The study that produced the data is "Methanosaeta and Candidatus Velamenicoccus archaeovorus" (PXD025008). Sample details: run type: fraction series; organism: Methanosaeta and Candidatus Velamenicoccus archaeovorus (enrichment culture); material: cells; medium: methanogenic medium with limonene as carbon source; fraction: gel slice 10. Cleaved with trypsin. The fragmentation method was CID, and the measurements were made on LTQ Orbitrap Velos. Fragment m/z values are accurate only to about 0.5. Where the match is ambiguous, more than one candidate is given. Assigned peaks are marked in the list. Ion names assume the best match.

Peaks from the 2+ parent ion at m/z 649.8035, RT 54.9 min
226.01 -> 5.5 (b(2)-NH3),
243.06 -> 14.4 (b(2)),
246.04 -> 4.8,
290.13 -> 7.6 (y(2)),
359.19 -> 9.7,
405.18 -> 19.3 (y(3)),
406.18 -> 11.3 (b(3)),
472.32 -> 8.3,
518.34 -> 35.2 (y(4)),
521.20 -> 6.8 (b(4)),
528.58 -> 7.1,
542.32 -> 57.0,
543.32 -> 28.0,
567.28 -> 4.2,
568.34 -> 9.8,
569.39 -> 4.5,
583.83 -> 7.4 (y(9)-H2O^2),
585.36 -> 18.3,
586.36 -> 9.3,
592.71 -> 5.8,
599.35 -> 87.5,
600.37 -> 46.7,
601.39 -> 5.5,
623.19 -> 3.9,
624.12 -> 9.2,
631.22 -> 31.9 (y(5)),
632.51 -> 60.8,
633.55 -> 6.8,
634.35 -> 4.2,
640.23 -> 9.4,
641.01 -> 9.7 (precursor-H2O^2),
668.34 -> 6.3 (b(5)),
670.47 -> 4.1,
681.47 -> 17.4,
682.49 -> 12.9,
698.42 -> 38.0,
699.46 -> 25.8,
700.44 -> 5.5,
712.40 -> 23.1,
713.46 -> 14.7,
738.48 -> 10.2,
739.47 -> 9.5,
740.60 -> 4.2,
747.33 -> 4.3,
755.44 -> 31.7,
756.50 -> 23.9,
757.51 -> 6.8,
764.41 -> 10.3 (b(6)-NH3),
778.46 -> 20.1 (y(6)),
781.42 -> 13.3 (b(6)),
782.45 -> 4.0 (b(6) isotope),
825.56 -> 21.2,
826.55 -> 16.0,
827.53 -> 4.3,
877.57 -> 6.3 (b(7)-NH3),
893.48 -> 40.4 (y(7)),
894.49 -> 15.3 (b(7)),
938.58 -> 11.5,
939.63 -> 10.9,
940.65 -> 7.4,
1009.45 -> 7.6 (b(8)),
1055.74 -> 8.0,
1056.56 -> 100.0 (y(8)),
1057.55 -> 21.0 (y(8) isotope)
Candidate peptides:
1. NQYDFILN(deam)DR (99%)
PTMs: deamidation on N8
Precursor mass error: -1.1 ppm
Neutral mass: 1297.592 Da
Residues the ladder does not order: N1-Q2, D9-R10